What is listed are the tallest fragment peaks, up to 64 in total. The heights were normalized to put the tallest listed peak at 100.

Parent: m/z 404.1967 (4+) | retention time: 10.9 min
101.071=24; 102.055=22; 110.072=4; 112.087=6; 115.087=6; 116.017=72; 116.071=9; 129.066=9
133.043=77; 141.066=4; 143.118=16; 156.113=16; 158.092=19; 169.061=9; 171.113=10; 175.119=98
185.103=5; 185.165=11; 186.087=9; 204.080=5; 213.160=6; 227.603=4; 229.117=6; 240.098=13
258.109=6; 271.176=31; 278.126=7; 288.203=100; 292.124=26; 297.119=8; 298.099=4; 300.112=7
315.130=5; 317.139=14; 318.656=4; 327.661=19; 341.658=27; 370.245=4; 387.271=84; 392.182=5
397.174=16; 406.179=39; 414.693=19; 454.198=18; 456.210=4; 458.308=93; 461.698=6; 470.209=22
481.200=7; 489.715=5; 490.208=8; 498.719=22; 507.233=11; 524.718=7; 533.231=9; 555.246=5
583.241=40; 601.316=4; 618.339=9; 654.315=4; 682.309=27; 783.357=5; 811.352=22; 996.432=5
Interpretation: C[+57.0215]RHEVEQGC[+57.0215]AVLR (prob. 99%)
Elemental formula: C64H108N24O21S2; Explained intensity: 81%; Bond coverage: 11 of 12; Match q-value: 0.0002; Protein match: Talin rod domain-containing protein 1 (TLNRD1, Q9H1K6); Residues: 156-168; Taxon: Homo sapiens; Observed mass: 1612.758 Da
Fragment assignments:
y(1)	175.119
y(2)	288.203
y(3)	387.271
y(4)	458.308
y(5)	618.339
b(2)	317.139
b(3)	454.198
b(3)(2+)	227.603
b(4)	583.241
b(4)(2+)	292.124
b(5)	682.309
b(5)(2+)	341.658
b(6)	811.352
b(6)(2+)	406.179
b(7)(2+)	470.209
b(8)	996.432
b(8)(2+)	498.719
y(1)-NH3	158.092
y(2)-NH3	271.176
y(3)-NH3	370.245
y(5)-NH3	601.316
b(2)-NH3	300.112
b(6)-H2O(2+)	397.174
b(7)-NH3(2+)	461.698
b(8)-H2O(2+)	489.715
b(8)-NH3(2+)	490.208
a(1)	133.043
a(4)	555.246
a(5)	654.315
a(6)	783.357
int AV-CO	143.118
int AV	171.113
int VL-CO	185.165
int QG	186.087
int VL	213.160
int EV	229.117
int EQ-H2O	240.098
int EQ	258.109
int EQG-H2O	297.119
int EQG	315.130
imm Q	101.071
imm E	102.055
imm H	110.072
imm R-NH3	112.087

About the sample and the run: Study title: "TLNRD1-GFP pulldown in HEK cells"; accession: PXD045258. The sample is from Homo sapiens. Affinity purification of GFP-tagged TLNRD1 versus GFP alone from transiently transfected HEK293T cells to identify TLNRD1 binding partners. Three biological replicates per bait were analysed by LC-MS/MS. Conditions of this sample: strain: HEK293T; material: cell lysate; genotype: transient expression of GFP-TLNRD1; treatment: GFP-TLNRD1 bait; medium: DMEM with 10% fetal bovine serum; extract: GFP-Trap pulldown. Digest: trypsin. The mass spectrometer used was Orbitrap Fusion Lumos, with HCD as the fragmentation method.